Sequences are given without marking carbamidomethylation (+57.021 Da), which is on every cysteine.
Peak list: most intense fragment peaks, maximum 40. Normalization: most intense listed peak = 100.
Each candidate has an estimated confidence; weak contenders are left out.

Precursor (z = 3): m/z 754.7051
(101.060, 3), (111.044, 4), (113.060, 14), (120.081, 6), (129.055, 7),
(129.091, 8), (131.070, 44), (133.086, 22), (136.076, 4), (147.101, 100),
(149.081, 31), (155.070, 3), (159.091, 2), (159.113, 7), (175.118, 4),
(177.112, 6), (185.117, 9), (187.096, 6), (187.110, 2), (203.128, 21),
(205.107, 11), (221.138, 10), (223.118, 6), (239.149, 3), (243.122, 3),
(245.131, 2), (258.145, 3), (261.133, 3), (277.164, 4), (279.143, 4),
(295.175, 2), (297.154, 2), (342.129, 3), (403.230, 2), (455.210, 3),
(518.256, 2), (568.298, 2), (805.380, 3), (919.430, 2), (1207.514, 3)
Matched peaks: 159.091 [immonium W], 159.113 [a2], 175.118 [y1], 187.110 [b2], 258.145 [b3], 403.230 [y3], 518.256 [y4], 805.380 [y6], 919.430 [y7], 1207.514 [y10]
Peptide call: SVAALNCIILGCANTWDLDR, probability 90%
PTMs: only the fixed ones | Monoisotopic mass: 2261.0933 Da | Mass error: +0.1 ppm | Explained intensity: 8% | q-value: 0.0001 | Observed mass: 2261.093 Da | Stretches of unproven order: S1-V2, A4-L10, G11-A13, T15-W16, L18-D19

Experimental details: The sample was obtained from Arabidopsis thaliana. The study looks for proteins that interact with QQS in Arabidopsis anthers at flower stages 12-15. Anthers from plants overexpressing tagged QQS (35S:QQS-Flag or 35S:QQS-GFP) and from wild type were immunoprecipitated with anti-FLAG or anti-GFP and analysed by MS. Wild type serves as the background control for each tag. Experimental condition: material: anthers; time: flower stage 12-15; genotype: QQS overexpression (35S:QQS-GFP); extract: anti-GFP immunoprecipitation. The protein sample was treated with trypsin for digestion. The fragmentation method was HCD, and the measurements were made on LTQ.